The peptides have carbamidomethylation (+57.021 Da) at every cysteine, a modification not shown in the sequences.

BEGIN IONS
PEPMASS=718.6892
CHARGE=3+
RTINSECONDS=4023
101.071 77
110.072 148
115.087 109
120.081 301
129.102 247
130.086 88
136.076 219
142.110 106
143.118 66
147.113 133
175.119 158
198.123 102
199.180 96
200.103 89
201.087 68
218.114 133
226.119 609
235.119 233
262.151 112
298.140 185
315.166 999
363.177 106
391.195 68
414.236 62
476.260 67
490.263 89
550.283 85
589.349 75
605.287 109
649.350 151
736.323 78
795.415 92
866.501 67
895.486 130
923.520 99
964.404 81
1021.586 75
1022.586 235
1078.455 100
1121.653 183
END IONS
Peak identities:
175.119: y1 +R
262.151: y2 +S
391.195: y3 +E
490.263: y4 +V
605.287: y5 +D
736.323: y6 +M
964.404: y8 +NN
1078.455: y9 +N
235.119: b2 +PH
550.283: b5 +LAM
649.350: b6 +V
315.166: int. LSN
414.236: int. VLSN
110.072: Imm-H
Best match: PHLAMVLSNLNNNMDVESR (confidence 0.99)
Mods: none
Elemental formula: C89H148N28O30S2
Theoretical neutral mass: 2153.0358 Da
Mass error: +4.6 ppm
Backbone bonds with an ion: 11 of 18
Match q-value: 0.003
Protein: Protein transport protein Sec16A (SEC16A, O15027)
Residues: 1703-1721
Species: Homo sapiens
Measured neutral mass: 2153.046 Da
Residues whose order the peaks leave open: P1-H2, L3-M5, L7-L10

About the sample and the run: The sample material stems from Homo sapiens. Sample conditions: strain: VCaP; material: prostate cancer cell line. The protein sample was treated with trypsin for digestion. Setup: Q Exactive Plus, HCD.